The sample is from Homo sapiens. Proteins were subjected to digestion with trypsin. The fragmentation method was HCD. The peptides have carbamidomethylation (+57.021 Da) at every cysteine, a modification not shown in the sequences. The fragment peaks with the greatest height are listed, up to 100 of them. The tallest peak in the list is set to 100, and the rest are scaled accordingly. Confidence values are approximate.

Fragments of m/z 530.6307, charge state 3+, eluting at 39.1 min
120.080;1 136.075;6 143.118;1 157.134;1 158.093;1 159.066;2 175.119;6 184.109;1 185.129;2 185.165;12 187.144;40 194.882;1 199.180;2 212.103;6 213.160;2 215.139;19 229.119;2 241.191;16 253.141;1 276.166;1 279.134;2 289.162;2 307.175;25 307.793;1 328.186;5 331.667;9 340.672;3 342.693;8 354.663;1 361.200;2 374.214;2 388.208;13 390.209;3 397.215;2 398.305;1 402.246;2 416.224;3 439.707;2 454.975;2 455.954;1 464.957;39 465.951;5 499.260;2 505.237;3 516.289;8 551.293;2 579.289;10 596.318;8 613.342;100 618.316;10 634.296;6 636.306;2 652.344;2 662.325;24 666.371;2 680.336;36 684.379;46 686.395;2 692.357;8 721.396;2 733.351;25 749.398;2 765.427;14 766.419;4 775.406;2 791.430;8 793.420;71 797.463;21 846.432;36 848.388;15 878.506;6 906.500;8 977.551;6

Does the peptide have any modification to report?
None to report.

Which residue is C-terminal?
Arginine, R.

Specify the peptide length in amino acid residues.
It has 14 residues.

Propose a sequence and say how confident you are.
RTSAYTLIAPNINR (prob. 99%)

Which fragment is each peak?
{"y1": 175.119, "y2": 289.162, "y3": 402.246, "y4": 516.289, "y5": 613.342, "y5++": 307.175, "y6": 684.379, "y6++": 342.693, "y7": 797.463, "b4": 416.224, "b5": 579.289, "b6": 680.336, "b6++": 340.672, "b7": 793.420, "b7++": 397.215, "b8": 906.500, "b9": 977.551, "y1-NH3": 158.093, "y4-NH3": 499.260, "y5-NH3": 596.318, "b6-H2O": 662.325, "b6-H2O++": 331.667, "b7-H2O": 775.406, "b7-H2O++": 388.208, "a5": 551.293, "a6": 652.344, "a7": 765.427, "a8": 878.506, "int IA-CO": 157.134, "int PN-CO": 184.109, "int IA": 185.129, "int TL-CO": 187.144, "int PN": 212.103, "int TL": 215.139, "imm(Y)": 136.075}

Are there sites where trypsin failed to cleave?
The peptide has 1, after R1.

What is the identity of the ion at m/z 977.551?
Ion: b9. m/z: 977.551. Corresponds to the first 9 residues (RTSAYTLIA), charge 1+.